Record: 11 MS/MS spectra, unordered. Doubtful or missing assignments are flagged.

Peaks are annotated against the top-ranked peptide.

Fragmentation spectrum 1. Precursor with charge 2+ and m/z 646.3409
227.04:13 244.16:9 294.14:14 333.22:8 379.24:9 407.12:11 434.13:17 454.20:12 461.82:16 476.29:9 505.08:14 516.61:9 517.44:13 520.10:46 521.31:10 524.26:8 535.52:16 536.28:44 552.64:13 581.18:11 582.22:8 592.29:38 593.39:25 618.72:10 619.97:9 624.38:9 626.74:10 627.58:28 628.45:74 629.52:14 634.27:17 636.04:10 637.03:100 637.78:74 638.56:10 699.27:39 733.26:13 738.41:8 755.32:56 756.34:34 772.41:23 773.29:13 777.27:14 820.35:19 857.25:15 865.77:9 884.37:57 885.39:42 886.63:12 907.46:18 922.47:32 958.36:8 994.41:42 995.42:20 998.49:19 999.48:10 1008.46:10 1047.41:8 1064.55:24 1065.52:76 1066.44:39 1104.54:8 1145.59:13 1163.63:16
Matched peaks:
476.29 y4+
733.26 y7+
820.35 y8+
907.46 y9+
994.41 y10+
1065.52 y11+
227.04 b2+
1145.59 b12+
454.20 b5-H2O+ or y9++
637.03 prec-H2O++
995.42 y10+ isotope
1066.44 y11+ isotope
Proposed peptides:
* LLASSSADATEVK, 0.95
Mass error: +0.4 ppm | Share of listed intensity explained: 26% | Bonds covered: 7 of 12 | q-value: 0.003 | Protein match: Receptor-like serine/threonine-protein kinase (KP509_11G012800, A0A8T2TME9) | Stretches of unproven order: A7-A9, T10-V12

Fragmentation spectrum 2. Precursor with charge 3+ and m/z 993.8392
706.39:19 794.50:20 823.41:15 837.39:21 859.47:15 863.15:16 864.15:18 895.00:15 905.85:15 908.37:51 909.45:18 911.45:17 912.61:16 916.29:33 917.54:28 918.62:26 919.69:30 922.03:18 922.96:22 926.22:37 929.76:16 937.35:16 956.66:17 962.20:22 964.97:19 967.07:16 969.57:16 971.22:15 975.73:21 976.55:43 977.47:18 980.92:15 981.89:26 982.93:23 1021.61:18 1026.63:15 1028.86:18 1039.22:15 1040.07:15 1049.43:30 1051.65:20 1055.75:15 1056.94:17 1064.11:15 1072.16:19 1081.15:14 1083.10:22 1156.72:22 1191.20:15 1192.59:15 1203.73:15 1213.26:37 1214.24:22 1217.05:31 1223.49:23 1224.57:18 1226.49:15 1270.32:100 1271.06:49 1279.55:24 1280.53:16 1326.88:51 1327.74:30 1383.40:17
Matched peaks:
706.39 y7+
837.39 y8+
908.37 y9+
1021.61 y10+
1213.26 y22++
1270.32 y23++
1326.88 y24++
1383.40 y25++
1072.16 b19++
909.45 y9+ isotope
Proposed peptides:
* LTIINNM[Oxidation]IEYHPESSSLLAMGNAFGIK, 0.75
* something unlisted, 0.25

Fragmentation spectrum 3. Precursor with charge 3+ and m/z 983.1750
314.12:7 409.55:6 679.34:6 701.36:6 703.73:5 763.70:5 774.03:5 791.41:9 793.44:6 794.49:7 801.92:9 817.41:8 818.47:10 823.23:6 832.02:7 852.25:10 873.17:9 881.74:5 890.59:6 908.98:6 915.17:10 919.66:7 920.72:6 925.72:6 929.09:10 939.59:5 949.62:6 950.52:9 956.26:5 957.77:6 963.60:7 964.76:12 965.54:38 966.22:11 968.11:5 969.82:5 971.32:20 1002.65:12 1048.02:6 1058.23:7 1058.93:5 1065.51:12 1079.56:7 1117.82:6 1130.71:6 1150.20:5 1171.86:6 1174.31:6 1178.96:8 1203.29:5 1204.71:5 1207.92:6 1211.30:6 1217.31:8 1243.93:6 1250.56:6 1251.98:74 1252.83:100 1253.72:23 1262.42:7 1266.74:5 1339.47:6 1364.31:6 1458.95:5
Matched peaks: no assignments
Proposed peptides: no peptide assigned

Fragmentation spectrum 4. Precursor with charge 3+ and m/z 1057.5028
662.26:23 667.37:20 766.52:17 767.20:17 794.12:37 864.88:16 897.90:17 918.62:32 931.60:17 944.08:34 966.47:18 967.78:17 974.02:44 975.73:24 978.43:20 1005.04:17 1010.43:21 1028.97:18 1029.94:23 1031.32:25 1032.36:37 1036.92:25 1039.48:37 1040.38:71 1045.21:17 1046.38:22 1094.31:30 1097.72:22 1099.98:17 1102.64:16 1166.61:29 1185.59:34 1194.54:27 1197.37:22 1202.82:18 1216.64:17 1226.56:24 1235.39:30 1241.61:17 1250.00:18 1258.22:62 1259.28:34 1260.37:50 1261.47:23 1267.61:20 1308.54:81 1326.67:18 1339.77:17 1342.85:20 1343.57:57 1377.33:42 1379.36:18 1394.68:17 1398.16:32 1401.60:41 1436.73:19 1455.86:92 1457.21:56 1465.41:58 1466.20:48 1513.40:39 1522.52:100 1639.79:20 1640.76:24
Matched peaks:
1039.48 y9+
1394.68 y12+
766.52 y13++
1094.31 y18++
1258.22 y21++
1343.57 y23++
1465.41 y25++
1097.72 b10+
1639.79 b14+
1010.43 b17++
1166.61 b20++
1398.16 b24++
966.47 b9-H2O+
1640.76 b14+ isotope
Proposed peptides:
* KIEDAVEQAIQWLDHNQLAEADEFDDK, 0.90
Mass error: +0.8 ppm | Share of listed intensity explained: 22% | Bonds covered: 11 of 26 | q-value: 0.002 | Protein match: Heat shock protein 70 (KP509_38G034500, A0A8T2Q3X0) | Stretches of unproven order: K1-I2, E3-D4, A5-V6, E7-A9, Q11-D14, N16-Q17, A19-E20, A21-F24, D25-K27

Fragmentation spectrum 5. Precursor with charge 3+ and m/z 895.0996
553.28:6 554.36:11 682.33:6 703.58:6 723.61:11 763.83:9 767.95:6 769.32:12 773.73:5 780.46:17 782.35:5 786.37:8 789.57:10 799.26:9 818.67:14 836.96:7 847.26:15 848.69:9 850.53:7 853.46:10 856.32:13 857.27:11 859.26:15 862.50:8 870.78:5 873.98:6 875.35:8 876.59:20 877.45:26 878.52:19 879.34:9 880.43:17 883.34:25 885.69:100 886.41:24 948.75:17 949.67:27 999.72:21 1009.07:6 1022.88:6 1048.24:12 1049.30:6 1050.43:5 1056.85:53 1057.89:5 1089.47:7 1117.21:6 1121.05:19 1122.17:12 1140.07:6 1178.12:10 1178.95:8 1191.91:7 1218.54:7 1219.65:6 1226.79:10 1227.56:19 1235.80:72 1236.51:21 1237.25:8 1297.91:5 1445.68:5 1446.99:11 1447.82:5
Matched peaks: no assignments
Proposed peptides: none found

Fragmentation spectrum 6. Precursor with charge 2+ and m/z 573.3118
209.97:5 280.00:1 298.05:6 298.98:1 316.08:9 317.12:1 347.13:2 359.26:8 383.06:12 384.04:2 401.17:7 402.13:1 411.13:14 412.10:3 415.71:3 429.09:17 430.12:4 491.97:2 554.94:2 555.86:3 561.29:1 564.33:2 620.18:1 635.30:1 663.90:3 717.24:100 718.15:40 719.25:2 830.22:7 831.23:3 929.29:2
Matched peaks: no assignments
Proposed peptides: no peptide assigned

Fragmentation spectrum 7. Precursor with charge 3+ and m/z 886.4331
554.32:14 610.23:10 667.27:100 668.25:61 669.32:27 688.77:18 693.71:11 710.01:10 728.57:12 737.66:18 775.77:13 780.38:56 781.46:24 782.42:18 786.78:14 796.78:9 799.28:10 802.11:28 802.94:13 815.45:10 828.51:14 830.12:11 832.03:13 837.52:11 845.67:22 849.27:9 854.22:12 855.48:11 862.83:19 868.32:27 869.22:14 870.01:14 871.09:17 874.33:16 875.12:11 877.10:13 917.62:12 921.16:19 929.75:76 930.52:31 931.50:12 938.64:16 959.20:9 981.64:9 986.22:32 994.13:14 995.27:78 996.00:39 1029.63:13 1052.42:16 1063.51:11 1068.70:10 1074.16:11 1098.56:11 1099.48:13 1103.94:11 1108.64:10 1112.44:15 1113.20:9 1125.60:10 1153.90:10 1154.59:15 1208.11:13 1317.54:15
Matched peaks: no assignments
Proposed peptides: none found

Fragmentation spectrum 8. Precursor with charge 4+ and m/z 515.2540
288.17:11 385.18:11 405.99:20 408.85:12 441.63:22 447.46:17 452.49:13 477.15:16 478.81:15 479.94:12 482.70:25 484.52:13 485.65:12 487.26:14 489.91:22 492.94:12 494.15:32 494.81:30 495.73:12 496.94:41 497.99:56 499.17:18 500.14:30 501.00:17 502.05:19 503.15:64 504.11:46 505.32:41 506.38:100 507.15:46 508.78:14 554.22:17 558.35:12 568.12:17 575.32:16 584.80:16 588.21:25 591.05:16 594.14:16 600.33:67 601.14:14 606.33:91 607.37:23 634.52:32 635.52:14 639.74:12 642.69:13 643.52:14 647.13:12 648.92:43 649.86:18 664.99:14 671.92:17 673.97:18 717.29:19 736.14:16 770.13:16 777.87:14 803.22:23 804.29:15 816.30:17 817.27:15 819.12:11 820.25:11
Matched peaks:
288.17 y2+
575.32 y9++
777.87 y12++
606.33 y14+++
648.92 b10++
Proposed peptides:
* LKDFFEEHIHTDEEIR, 0.50
* something unlisted, 0.50

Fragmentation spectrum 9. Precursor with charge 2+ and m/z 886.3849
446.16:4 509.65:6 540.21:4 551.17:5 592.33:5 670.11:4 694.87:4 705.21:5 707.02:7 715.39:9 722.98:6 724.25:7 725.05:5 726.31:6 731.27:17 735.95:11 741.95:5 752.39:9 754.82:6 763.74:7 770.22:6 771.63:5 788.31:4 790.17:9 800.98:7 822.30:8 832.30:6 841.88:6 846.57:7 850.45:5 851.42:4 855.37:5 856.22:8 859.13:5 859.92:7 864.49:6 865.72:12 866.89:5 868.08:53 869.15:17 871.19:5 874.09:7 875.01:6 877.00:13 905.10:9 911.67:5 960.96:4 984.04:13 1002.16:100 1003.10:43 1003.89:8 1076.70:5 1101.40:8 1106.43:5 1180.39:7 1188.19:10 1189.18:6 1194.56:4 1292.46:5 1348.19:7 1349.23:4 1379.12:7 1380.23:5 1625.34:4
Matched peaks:
905.10 y8+
1002.16 y9+
1101.40 y10+
1188.19 y11+
1348.19 y12+
731.27 y13++
770.22 b6+
1625.34 b14+
984.04 y9-H2O+
877.00 prec-H2O++
1003.10 y9+ isotope
1189.18 y11+ isotope
1349.23 y12+ isotope
Proposed peptides:
* YFIC[Carbamidomethyl]SVPGHC[Carbamidomethyl]SEGMK, 0.95
Mass error: +1.4 ppm | Share of listed intensity explained: 39% | Bonds covered: 7 of 14 | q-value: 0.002 | Protein match: Phytocyanin domain-containing protein (KP509_35G022000, A0A8T2QF54) | Stretches of unproven order: Y1-F2, G8-M14

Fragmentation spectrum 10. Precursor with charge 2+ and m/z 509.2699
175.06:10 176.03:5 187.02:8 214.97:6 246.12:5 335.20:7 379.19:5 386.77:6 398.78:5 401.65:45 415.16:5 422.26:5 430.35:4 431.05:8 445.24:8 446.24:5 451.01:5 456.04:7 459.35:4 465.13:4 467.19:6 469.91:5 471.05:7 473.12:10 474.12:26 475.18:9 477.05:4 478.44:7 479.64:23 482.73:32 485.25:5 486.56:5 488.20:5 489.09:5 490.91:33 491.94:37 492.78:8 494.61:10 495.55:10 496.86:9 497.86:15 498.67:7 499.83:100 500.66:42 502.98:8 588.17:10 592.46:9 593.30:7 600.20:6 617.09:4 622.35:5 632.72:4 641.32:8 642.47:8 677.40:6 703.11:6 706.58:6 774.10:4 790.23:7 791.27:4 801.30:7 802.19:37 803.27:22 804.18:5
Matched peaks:
175.06 y1+
246.12 y2+
641.32 b8-H2O+
588.17 b7+ or y6+
499.83 prec-H2O++
Proposed peptides:
* [Acetyl]-AGASTSAAIAR, 0.30
* AAASELTAQR, 0.10
* something unlisted, 0.60
Different peptides fit this precursor.

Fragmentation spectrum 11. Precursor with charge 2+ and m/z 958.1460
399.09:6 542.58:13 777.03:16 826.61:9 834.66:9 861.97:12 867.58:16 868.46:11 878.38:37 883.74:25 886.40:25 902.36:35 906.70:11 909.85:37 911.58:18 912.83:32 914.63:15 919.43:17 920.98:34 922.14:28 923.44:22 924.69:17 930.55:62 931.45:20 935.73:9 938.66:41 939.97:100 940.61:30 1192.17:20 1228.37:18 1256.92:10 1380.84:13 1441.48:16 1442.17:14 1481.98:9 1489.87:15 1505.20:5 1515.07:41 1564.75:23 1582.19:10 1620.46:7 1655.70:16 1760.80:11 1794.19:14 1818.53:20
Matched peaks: no assignments
Proposed peptides: no reliable match

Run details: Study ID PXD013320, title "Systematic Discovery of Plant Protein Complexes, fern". The sample was sourced from Ceratopteris richardii. Proteolysis was carried out with trypsin. Data were collected on Orbitrap Fusion. Fragment m/z values are accurate only to about 0.5.